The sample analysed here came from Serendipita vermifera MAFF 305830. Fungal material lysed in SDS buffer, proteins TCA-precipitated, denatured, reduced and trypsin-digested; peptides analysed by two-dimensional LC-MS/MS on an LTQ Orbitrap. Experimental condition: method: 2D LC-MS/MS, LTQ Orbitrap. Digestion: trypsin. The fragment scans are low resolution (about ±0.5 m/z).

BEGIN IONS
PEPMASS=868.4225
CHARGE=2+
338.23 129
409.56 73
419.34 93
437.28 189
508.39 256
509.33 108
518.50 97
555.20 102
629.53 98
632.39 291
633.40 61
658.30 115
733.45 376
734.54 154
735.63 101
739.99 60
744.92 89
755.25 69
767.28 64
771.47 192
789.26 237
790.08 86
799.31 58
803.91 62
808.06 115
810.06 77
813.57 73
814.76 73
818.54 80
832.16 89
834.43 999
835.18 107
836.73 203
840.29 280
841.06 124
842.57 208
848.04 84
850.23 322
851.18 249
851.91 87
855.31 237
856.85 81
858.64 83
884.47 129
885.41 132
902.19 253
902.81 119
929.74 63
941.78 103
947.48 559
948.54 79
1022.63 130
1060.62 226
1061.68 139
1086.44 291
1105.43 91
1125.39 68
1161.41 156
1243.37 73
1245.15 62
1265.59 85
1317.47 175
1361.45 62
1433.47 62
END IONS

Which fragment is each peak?
419.34 y3 +DER, 518.50 y4 +V, 632.39 y5 +N, 733.45 y6 +T, 834.43 y7 +T, 947.48 y8 +I, 1060.62 y9 +L, 1161.41 y10 +T, 789.26 b8, 1317.47 b13, 658.30 b7-18, 771.47 b8-18, 884.47 b9-18, 1086.44 b11-18, 633.40 y5 13C, 734.54 y6 13C, 790.08 b8 13C, 948.54 y8 13C, 1061.68 y9 13C

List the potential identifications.
  TDSEAATLITTNVDER - 99%

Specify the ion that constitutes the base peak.
At m/z 834.43 the ion is y7, which denotes the last 7 residues (TTNVDER), charge 1+.

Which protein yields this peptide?
Isocitrate lyase (M408DRAFT_68700, A0A0C3BBT8), residues 241 to 256.